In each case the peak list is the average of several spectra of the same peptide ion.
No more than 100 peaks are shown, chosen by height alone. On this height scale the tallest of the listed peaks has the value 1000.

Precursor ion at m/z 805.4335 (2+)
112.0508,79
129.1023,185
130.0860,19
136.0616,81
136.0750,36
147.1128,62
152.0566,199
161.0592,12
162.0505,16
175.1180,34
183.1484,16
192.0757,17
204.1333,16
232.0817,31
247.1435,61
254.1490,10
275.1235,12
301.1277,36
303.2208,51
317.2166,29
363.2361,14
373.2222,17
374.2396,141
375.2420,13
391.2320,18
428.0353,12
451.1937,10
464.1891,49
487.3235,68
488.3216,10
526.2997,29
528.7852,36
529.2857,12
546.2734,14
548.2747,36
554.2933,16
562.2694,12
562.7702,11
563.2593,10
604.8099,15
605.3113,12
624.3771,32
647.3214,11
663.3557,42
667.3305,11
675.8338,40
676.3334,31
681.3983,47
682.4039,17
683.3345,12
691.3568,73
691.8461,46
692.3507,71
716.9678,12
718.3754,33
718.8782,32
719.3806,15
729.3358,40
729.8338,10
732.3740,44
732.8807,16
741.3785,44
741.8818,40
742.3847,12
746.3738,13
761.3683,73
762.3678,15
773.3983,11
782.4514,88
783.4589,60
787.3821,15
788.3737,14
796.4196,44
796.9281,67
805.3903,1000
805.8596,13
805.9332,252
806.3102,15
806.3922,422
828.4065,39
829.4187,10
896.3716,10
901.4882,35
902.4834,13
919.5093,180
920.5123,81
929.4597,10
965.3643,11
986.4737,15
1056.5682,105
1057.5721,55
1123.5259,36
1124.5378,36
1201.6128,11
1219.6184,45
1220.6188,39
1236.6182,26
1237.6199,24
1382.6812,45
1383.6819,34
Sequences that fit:
1) KVYYHHTGHIGGIK - 99%
PTMs: none | Chemical formula: C75H112N22O18 | Calculated mass: 1608.8525 Da | Intensity explained: 48% | Backbone bonds with an ion: 13 of 13 | Species: Escherichia coli | Residues the ladder does not order: none
Fragment ions:
ion	m/z
y1-H2O	129.1023
y1-NH3	130.0860
imm Y	136.0750
y1	147.1128
internal HH	275.1235
internal YH	301.1277
y3	317.2166
a3	363.2361
b3-H2O	373.2222
y4	374.2396
y4 M+1	375.2420
b3	391.2320
internal YYH	464.1891
y5	487.3235
y5 M+1	488.3216
a4	526.2997
y10(2+)	528.7852
y10(2+) M+1	529.2857
b4	554.2933
b9(2+)	562.2694
b9(2+) M+1	562.7702
internal VYYH	563.2593
y6	624.3771
b11(2+)	647.3214
a5	663.3557
b12-NH3(2+)	667.3305
b12(2+)	675.8338
b12(2+) M+1	676.3334
y7	681.3983
y7 M+1	682.4039
y12-NH3(2+)	683.3345
b5	691.3568
y12(2+)	691.8461
y12(2+) M+1	692.3507
b13(2+)	732.3740
b13(2+) M+1	732.8807
y13(2+)	741.3785
y13(2+) M+1	741.8818
y13(2+) M+2	742.3847
y8	782.4514
y8 M+1	783.4589
parent-H2O(2+)	796.4196
parent-NH3(2+)	796.9281
b6	828.4065
b6 M+1	829.4187
y9-H2O	901.4882
y9-H2O M+1	902.4834
y9	919.5093
y9 M+1	920.5123
b7	929.4597
b8	986.4737
y10	1056.5682
y10 M+1	1057.5721
b9	1123.5259
b9 M+1	1124.5378
y11-H2O	1201.6128
y11	1219.6184
y11 M+1	1220.6188
b10	1236.6182
b10 M+1	1237.6199
y12	1382.6812
y12 M+1	1383.6819

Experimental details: Sample: Escherichia coli. The peptide ions were fragmented by HCD.